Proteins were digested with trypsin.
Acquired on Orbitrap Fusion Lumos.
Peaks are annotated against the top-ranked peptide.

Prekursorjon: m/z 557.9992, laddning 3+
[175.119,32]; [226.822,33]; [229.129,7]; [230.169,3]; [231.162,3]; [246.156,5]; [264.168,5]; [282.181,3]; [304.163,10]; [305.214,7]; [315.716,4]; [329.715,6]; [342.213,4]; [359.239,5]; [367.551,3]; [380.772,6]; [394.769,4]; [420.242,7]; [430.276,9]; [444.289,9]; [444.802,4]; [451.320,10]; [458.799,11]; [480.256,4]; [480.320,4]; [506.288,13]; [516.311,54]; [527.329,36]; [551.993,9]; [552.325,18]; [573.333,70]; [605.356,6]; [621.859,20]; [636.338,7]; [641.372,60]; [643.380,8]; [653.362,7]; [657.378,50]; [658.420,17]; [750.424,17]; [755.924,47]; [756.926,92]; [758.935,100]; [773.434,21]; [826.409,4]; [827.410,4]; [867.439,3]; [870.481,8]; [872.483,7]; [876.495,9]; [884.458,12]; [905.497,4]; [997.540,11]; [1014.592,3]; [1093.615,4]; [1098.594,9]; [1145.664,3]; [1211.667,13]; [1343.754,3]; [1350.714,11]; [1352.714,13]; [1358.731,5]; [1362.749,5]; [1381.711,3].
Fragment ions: 573.333 [b7++], 641.372 [y6], 516.311 [b6++], 657.378 [b9++], 527.329 [y5], 175.119 [y1], 621.859 [b8++], 552.325 [precursor-NH3+++], 658.420 [b3-NH3], 1211.667 [y11], 884.458 [y8], 997.540 [y9], 458.799 [b5++], 1098.594 [y10], 430.276 [y4], 551.993 [precursor-H2O+++], 305.214 [tag ion], 229.129 [y2-NH3], 329.715 [b3-NH3++], 246.156 [y2], 264.168 [y5++], 359.239 [y3], 342.213 [y3-NH3], 394.769 [b4++], 867.439 [y8-NH3], 231.162 [b1++], 282.181 [int PAI], 1014.592 [b6-NH3], 1145.664 [b7]
Interpretation: (tmtpro)-RLTLQDNPAIAR
Confidence in the match: near certain
Elemental formula: C66[13C]7H127N21[15N]2O21 | Error: +0.3 ppm | Share of listed intensity explained: 50% | Precursor neutral mass: 1670.976 Da